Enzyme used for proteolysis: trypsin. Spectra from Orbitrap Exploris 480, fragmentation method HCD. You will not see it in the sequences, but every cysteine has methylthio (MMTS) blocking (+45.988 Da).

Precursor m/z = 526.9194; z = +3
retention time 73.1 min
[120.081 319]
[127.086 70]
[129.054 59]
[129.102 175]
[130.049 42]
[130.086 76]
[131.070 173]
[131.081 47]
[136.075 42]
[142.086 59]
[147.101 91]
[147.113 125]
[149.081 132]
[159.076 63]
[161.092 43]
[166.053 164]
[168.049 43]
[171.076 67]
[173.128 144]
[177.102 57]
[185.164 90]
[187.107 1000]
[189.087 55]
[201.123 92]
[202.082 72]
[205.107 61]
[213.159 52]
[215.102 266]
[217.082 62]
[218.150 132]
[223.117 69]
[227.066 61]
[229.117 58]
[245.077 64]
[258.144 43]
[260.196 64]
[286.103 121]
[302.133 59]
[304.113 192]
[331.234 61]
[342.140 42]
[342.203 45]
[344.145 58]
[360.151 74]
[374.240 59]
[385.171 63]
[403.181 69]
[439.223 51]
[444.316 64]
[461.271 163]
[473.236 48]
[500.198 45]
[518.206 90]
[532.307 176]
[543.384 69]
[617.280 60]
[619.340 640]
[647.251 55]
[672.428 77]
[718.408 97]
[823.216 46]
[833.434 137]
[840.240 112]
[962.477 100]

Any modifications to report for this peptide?
No, none.

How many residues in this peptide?
Length: 15 residues.

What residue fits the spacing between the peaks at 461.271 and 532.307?
The difference is 71.036, which corresponds to alanine (A), residue mass 71.037.

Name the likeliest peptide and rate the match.
DVSTDVEDVSASNIK
Confidence in the match: high, 99%

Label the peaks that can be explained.
129.10	y1-H2O
130.09	y1-NH3
131.08	int. SA-CO
147.11	y1
159.08	int. SA
161.09	int. ST-CO
171.08	int. ST-H2O
187.11	a2
189.09	int. ST
201.12	int. VE-CO
202.08	int. SN
215.10	b2
217.08	int. TD
227.07	int. ED-H2O
229.12	int. VE
245.08	int. ED
258.14	y5-NH3++
260.20	y2
286.10	int. STD-H2O
302.13	b3
304.11	int. STD
344.15	int. DVE
360.15	int. SASN
374.24	y3
385.17	b4-H2O
403.18	b4
461.27	y4
500.20	b5-H2O
518.21	b5
532.31	y5
617.28	b6
619.34	y6
718.41	y7
833.43	y8
962.48	y9
Likely co-fragmented peptide: KKAEDEGFEVLIAK (3+), giving y2 218.15, y3 331.23, y4 444.32, y5 543.38, y6 672.43